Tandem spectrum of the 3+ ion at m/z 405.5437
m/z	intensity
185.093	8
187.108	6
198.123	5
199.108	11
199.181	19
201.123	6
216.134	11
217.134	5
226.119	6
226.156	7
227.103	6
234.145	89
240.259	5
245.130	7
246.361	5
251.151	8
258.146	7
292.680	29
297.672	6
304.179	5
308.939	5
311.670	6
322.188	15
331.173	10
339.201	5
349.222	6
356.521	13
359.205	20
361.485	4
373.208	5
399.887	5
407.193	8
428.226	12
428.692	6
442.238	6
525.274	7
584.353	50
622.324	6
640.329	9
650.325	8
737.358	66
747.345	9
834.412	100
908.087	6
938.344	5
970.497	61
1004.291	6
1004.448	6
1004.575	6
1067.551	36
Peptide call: FPSSRPPPDSK
Posterior probability: 99%
Modified residues: none; Formula: C54H83N15O17; Mass error: +0.1 ppm; Cleavages seen: 5 of 10; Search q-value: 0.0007; From protein: Exocyst complex component SEC3 (SEC3, P33332); Position in protein: 120-130; Measured neutral mass: 1213.609 Da
Matched peaks:
185.093	8	?
187.108	6	?
198.123	5	?
199.108	11	?
199.181	19	?
201.123	6	?
216.134	11	y2-18
217.134	5	a2
226.119	6	?
226.156	7	?
227.103	6	?
234.145	89	y2
240.259	5	?
245.130	7	b2
246.361	5	?
251.151	8	?
258.146	7	?
292.680	29	?
297.672	6	?
304.179	5	?
308.939	5	?
311.670	6	?
322.188	15	?
331.173	10	int. SSR
339.201	5	?
349.222	6	?
356.521	13	y10^3+
359.205	20	?
361.485	4	?
373.208	5	?
399.887	5	?
407.193	8	int. PPPD
428.226	12	int. PSSR
428.692	6	?
442.238	6	y8^2+
525.274	7	y5-18
584.353	50	?
622.324	6	y6-18
640.329	9	y6
650.325	8	?
737.358	66	?
747.345	9	?
834.412	100	?
908.087	6	?
938.344	5	?
970.497	61	y9
1004.291	6	?
1004.448	6	?
1004.575	6	?
1067.551	36	y10

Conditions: Source species: Saccharomyces cerevisiae. Sample details: material: affinity pull-down eluate. The digest was prepared with trypsin. Spectra from Orbitrap Fusion Lumos. The peak lists were processed by MaxQuant, which moves fragments of known charge to their 1+ m/z.